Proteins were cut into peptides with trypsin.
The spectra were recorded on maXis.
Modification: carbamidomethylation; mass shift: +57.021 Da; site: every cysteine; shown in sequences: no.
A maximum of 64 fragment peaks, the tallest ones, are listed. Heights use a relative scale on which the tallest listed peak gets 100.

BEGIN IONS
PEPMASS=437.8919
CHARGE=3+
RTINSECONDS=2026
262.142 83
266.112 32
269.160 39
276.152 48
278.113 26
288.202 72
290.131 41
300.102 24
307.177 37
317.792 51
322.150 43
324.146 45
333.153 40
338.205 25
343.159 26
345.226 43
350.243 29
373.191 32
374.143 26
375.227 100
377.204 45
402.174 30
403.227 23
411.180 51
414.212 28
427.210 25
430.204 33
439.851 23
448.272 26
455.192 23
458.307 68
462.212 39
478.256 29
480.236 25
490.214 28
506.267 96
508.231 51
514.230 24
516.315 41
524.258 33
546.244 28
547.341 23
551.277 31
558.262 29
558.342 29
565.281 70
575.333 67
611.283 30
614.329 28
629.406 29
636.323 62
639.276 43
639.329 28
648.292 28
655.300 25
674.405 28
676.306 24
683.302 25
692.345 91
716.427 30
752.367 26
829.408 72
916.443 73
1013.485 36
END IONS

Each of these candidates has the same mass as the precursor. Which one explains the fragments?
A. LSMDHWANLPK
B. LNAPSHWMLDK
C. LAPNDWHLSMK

B

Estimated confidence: confident
Ions assigned:
ion	m/z
y3	375.227
y4	506.267
y5	692.345
y2	262.142
y7	916.443
y6	829.408
int SHW	411.180
int PSHW	508.231
int PSH	322.150
int PSHWM	639.276
y8	1013.485
int WMLD	546.244
int HWM	455.192